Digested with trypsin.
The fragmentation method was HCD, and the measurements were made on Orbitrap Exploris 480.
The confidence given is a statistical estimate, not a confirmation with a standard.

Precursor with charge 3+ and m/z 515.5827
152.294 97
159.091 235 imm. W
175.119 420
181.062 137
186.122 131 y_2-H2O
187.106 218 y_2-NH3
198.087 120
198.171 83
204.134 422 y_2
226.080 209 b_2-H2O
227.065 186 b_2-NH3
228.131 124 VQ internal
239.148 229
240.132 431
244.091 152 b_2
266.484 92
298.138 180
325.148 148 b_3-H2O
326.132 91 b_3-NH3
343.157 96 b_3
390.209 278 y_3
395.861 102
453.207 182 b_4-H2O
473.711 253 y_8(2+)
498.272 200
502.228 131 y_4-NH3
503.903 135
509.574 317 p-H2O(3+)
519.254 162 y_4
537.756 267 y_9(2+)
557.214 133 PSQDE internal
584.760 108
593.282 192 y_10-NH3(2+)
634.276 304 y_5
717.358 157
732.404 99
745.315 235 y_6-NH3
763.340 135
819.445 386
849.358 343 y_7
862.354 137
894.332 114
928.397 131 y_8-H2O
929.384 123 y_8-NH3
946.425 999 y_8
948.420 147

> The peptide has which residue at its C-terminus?
Lysine (K).

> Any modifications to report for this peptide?
Negative.

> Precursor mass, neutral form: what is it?
It is 1543.726 Da, since (m/z − 1.00728) × 3 gives that value.

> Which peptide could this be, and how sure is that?
QDVQKPSQDEWGK (confidence 0.99)

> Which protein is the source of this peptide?
Ferritin light chain 1 (Ftl1, P29391), residues 80 to 92 (shared; other genes: 6).

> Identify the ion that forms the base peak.
m/z 946.425 corresponds to y_8, i.e. the last 8 residues (PSQDEWGK), charge 1+.

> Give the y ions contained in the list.
y2, y3, y4, y5, y7, y8 and y9.

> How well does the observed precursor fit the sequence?
Theoretical m/z = 515.5828, thus error = -0.3 ppm.